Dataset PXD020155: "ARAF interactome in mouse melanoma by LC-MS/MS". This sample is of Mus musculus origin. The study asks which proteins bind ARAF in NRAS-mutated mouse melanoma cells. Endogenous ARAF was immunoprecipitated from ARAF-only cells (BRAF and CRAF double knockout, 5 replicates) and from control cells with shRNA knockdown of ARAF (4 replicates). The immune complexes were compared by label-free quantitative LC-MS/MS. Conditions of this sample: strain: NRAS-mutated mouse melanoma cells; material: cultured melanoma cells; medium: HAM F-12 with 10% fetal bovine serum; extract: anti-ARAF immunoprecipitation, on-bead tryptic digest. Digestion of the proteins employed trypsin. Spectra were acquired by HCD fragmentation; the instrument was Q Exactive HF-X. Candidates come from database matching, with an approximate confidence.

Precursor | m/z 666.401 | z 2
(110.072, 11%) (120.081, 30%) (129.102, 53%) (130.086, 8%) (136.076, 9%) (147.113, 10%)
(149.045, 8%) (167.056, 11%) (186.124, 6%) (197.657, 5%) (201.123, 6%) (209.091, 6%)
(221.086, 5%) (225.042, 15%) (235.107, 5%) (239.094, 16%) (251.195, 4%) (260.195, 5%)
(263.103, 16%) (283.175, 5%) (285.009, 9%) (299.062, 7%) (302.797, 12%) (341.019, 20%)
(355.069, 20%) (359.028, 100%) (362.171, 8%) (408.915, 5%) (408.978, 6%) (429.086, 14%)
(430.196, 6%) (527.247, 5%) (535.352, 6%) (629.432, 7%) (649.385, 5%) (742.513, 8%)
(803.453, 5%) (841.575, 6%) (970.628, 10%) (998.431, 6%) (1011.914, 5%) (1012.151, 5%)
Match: FDVEVLKQLLK
Chance of being right: 0.99
Molecular formula: C63H106N14O17 | Theoretical neutral mass: 1330.7860 Da | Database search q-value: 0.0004 | Protein: Inverted formin-2 (Inf2, Q0GNC1) | Species: Mus musculus | Observed mass: 1330.787 Da | Order taken from the database: F1-D2, K7-L9
Peak annotations: 120.08 imm F, 129.10 y1-H2O, 130.09 y1-NH3, 147.11 y1, 235.11 a2, 260.20 y2, 263.10 b2, 362.17 b3, 535.35 y9++, 629.43 y5, 742.51 y6, 841.58 y7, 970.63 y8